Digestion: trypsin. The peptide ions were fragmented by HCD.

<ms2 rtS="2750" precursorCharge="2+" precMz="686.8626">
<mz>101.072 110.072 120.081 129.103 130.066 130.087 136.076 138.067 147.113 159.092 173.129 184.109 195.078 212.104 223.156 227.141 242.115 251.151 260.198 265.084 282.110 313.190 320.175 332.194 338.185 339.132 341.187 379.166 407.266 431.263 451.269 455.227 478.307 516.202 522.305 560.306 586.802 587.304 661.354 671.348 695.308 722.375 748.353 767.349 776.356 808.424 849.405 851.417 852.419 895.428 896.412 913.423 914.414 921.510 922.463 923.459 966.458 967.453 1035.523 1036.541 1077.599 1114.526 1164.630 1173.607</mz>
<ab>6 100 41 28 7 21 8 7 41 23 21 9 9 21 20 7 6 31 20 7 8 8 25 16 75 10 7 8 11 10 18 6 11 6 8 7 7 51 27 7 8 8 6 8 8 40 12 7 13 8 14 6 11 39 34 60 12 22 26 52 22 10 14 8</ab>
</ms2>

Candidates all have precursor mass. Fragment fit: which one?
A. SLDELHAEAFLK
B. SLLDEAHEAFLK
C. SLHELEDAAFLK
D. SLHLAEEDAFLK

Option: D; peptide: SLHLAEEDAFLK. Count the b and y ions that match: 7 for A, 7 for B, 9 for C and 13 for D.

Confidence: 99%
Interpreted peaks:
110.07: Imm-H
120.08: Imm-F
129.10: y1-H2O
130.09: y1-NH3
147.11: y1
173.13: a2
223.16: LH-CO internal
251.15: LH internal
260.20: y2
320.18: b3-H2O
338.19: b3
407.27: y3
451.27: b4
478.31: y4
522.31: b5
586.80: y10++
722.38: y6
851.42: y7
895.43: b8
922.46: y8
966.46: b9